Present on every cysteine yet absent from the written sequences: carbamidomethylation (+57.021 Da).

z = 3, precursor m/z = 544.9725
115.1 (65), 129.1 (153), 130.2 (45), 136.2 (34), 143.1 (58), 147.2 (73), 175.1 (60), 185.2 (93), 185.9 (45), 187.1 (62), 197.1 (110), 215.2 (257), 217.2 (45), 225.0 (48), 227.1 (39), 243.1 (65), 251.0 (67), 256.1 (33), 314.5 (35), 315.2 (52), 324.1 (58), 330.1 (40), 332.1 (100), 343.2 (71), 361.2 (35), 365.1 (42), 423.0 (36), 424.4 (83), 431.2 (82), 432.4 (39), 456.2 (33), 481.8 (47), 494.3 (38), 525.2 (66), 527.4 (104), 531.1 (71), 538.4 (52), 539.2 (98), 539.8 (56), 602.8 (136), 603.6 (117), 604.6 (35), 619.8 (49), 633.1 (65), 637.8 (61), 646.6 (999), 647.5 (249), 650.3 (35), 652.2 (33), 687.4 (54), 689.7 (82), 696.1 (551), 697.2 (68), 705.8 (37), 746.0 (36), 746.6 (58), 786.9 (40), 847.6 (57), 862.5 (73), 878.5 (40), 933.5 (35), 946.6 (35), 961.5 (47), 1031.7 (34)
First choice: EIVSELDRFIVGQK
Assignment confidence: 99%
Modifications: none
Error: +4.5 ppm
Share of listed intensity explained: 53%
Cleavages seen: 9 of 13
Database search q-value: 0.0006
Protein match: ATP-dependent protease ATPase subunit HslU (hslU, A9W0F3)
Residues: 8-21
Organism: Methylorubrum extorquens
Residues whose order the peaks leave open: E1-I2, R8-I10, G12-Q13
Ion assignments: 129.1 [y1-H2O]; 147.2 [y1]; 215.2 [a2 or b4 2+]; 225.0 [b2-H2O]; 243.1 [b2]; 324.1 [b3-H2O]; 332.1 [y3]; 424.4 [y7 2+]; 431.2 [y4]; 481.8 [y8 2+]; 527.4 [y5-NH3]; 538.4 [y9 2+]; 539.2 [precursor-H2O 3+]; 602.8 [y10 2+]; 646.6 [y11 2+]; 696.1 [y12 2+]; 847.6 [y7]

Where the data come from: Organism of origin: Methylorubrum extorquens PA1. Experimental condition: strain: PA1; material: bacterial cells. Digestion was done with trypsin. Acquired on Orbitrap Fusion with HCD. Fragments were measured at unit resolution, so match them within 0.5 m/z.